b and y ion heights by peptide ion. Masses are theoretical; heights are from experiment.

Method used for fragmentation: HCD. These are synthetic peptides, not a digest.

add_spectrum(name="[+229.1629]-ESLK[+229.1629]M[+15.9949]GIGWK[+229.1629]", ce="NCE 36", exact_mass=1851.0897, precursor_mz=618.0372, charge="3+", peaks={359.213: (0.44, "b1"), 376.276: (0.55, "y1"), 446.245: (0.23, "b2"), 458.797: (0.47, "b4++"), 532.315: (0.11, "b5++"), 559.329: (0.20, "b3"), 560.825: (0.16, "b6++"), 562.355: (0.24, "y2"), 617.367: (0.30, "b7++"), 619.377: (1.00, "y3"), 645.878: (0.08, "b8++"), 647.391: (0.07, "y7++"), 703.933: (0.03, "y8++"), 732.461: (0.18, "y4"), 738.918: (0.09, "b9++"), 747.449: (0.13, "y9++"), 789.482: (0.48, "y5"), 916.587: (0.06, "b4"), 936.517: (0.05, "y6")})

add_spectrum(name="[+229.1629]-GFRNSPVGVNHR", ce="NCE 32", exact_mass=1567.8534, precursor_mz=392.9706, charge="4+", peaks={156.593: (0.04, "y2++"), 175.119: (0.19, "y1"), 213.614: (0.03, "y3++"), 263.148: (0.02, "y4++"), 287.192: (0.01, "b1"), 291.659: (0.01, "y5++"), 295.684: (0.03, "b3++"), 312.178: (0.12, "y2"), 352.706: (0.18, "b4++"), 396.222: (1.00, "b5++"), 426.221: (0.38, "y3"), 434.260: (0.02, "b2"), 444.748: (0.04, "b6++"), 494.282: (0.13, "b7++"), 522.793: (0.59, "b8++"), 525.289: (0.07, "y4"), 572.327: (0.03, "b9++"), 582.311: (0.31, "y5"), 629.349: (0.03, "b10++"), 681.379: (0.03, "y6"), 791.436: (0.02, "b5"), 1044.579: (0.03, "b8")})

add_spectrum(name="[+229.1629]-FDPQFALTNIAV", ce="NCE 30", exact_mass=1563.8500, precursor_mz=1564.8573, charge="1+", peaks={377.239: (0.06, "b1"), 492.266: (1.00, "b2"), 589.318: (0.02, "b3"), 717.377: (0.18, "b4"), 864.445: (0.27, "b5"), 935.482: (0.41, "b6"), 1048.567: (0.29, "b7"), 1073.599: (0.03, "y10"), 1149.614: (0.14, "b8"), 1263.657: (0.28, "b9"), 1376.741: (0.20, "b10"), 1447.778: (0.08, "b11")})

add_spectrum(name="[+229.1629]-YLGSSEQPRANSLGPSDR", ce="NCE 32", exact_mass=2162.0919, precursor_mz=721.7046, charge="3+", peaks={175.119: (1.00, "y1"), 393.234: (0.33, "b1"), 474.231: (0.08, "y4"), 506.318: (0.17, "b2"), 531.252: (0.25, "y5"), 563.339: (0.08, "b3"), 585.305: (0.17, "y11++"), 624.333: (0.08, "b9++"), 644.336: (0.08, "y6"), 649.334: (0.50, "y12++"), 650.371: (0.17, "b4"), 731.368: (0.08, "y7"), 737.403: (0.17, "b5"), 760.389: (0.17, "b12++"), 816.931: (0.25, "b13++"), 829.398: (0.33, "y16++"), 845.442: (0.58, "b14++"), 866.446: (0.50, "b6"), 885.940: (0.42, "y17++"), 916.448: (0.25, "y9"), 937.484: (0.08, "b16++"), 994.504: (0.42, "b7"), 994.997: (1.00, "b17++")})

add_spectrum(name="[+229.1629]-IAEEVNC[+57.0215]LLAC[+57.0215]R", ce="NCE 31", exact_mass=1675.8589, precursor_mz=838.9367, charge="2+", peaks={175.119: (0.28, "y1"), 335.150: (0.10, "y2"), 343.254: (0.71, "b1"), 406.187: (0.15, "y3"), 414.291: (0.29, "b2"), 519.271: (0.11, "y4"), 543.334: (0.32, "b3"), 632.355: (0.03, "y5"), 672.377: (0.36, "b4"), 771.445: (0.24, "b5"), 792.385: (0.10, "y6"), 885.488: (0.16, "b6"), 906.428: (0.16, "y7"), 1005.497: (0.26, "y8"), 1045.519: (0.20, "b7"), 1134.539: (0.29, "y9"), 1158.603: (0.27, "b8"), 1263.582: (0.32, "y10"), 1271.687: (0.27, "b9"), 1334.619: (1.00, "y11"), 1342.724: (0.19, "b10"), 1502.754: (0.13, "b11")})

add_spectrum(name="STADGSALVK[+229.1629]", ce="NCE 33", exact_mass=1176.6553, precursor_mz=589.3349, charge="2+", peaks={189.087: (0.14, "b2"), 375.151: (0.07, "b4"), 376.276: (0.93, "y1"), 432.173: (0.03, "b5"), 475.344: (1.00, "y2"), 495.295: (0.05, "y8++"), 519.205: (0.04, "b6"), 588.428: (0.74, "y3"), 590.242: (0.06, "b7"), 659.465: (0.49, "y4"), 746.497: (0.29, "y5"), 803.519: (0.26, "y6"), 918.546: (0.22, "y7"), 989.583: (0.07, "y8")})